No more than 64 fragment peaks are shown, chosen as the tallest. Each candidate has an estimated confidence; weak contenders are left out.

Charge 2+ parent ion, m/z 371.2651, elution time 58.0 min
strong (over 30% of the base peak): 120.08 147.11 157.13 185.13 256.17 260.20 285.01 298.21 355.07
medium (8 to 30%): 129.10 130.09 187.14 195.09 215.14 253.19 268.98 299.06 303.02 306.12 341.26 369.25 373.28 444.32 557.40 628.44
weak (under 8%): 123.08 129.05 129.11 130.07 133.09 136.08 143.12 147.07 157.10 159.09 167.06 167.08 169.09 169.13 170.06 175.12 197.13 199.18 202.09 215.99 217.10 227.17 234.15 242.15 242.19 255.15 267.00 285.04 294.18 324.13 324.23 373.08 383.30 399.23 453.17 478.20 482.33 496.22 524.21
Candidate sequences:
1. IAIALIK (confidence 0.85)
2. IAIALLK (confidence 0.10)
The sequence fits with Ile and with Leu.
Modifications: none
Elemental formula: C36H68N8O8
Calculated monoisotopic mass: 740.5160 Da
Error: -0.5 ppm
Intensity explained: 48%
Bond coverage: 6 of 6
Observed mass: 740.516 Da
Stretches of unproven order: none
Annotated peaks, assuming the first: 129.10 = y1-H2O; 130.09 = y1-NH3; 147.11 = y1; 157.13 = a2; 185.13 = b2; 242.19 = y2-H2O; 256.17 = int(AIA); 260.20 = y2; 298.21 = b3; 341.26 = a4; 369.25 = b4; 373.28 = y3; 444.32 = y4; 482.33 = b5; 557.40 = y5; 628.44 = y6

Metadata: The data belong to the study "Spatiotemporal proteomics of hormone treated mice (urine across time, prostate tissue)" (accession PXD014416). Sample: Mus musculus. Digestion of the proteins employed trypsin. The peptide ions were fragmented by HCD; the mass spectrometer was Q Exactive.